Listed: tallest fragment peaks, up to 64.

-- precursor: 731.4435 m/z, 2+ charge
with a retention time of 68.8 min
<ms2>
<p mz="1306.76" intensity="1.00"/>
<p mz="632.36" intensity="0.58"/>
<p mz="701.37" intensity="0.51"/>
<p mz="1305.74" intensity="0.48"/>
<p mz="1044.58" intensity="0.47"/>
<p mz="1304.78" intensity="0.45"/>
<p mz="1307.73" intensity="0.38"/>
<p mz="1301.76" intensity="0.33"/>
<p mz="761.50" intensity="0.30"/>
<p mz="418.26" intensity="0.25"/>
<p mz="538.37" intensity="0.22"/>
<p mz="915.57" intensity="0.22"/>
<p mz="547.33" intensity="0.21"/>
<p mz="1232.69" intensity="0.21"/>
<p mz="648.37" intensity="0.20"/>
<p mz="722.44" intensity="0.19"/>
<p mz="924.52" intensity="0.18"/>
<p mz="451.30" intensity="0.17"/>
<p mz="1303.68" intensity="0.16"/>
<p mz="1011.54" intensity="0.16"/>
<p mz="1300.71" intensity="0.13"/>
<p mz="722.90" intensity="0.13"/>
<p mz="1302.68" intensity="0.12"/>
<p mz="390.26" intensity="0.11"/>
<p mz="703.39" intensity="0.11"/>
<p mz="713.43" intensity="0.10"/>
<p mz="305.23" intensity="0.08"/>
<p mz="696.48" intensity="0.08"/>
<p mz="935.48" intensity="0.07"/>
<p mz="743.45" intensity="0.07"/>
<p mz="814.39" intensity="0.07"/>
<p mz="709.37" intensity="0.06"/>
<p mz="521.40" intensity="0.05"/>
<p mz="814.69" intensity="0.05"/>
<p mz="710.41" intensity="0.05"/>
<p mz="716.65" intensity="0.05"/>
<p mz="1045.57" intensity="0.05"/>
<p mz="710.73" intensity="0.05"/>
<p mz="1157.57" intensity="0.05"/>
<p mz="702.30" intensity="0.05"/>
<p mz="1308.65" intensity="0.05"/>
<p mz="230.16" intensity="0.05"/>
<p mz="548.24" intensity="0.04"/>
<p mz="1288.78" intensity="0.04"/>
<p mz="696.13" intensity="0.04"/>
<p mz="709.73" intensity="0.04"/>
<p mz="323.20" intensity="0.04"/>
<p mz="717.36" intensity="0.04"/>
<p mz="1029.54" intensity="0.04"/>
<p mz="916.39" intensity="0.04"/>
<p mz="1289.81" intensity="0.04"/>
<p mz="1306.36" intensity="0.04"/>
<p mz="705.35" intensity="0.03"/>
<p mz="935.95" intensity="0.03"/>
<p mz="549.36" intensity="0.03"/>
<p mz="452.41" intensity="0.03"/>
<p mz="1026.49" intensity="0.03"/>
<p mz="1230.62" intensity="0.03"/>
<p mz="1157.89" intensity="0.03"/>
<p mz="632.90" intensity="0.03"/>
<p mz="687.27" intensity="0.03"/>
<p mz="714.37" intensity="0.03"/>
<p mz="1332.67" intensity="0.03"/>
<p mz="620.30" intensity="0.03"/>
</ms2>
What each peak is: 451.30 is y1 +K[TMTpro]; 538.37 is y2 +S; 701.37 is y3 +Y; 814.39 is y4 +I; 915.57 is y5 +T; 1044.58 is y6 +E; 418.26 is b1 +[TMTpro]-I; 547.33 is b2 +E; 648.37 is b3 +T; 761.50 is b4 +I; 924.52 is b5 +Y; 1011.54 is b6 +S; 521.40 is y2-NH3; 1026.49 is y6-H2O; 743.45 is b4-H2O; 390.26 is a1; 620.30 is a3; 722.44 is prec-H2O++; 452.41 is y1 iso1; 548.24 is b2 iso1; 702.30 is y3 iso1; 916.39 is y5 iso1; 1045.57 is y6 iso1
First choice: [TMTpro]-IETIYSK[TMTpro], probability 0.99
Calculated monoisotopic mass: 1460.8736 Da | Precursor error: -0.8 ppm | Matched intensity: 41% | Backbone bonds with an ion: 6 of 6 | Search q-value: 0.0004 | Stretches of unproven order: none

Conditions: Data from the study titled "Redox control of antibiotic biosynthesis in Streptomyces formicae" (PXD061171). The sample was taken from Streptomyces formicae. The sample: material: whole-cell biomass; medium: SFM agar; time: 5 days growth. Enzyme used for proteolysis: trypsin. Measured on Orbitrap Eclipse (CID). Fragment m/z values are accurate only to about 0.5.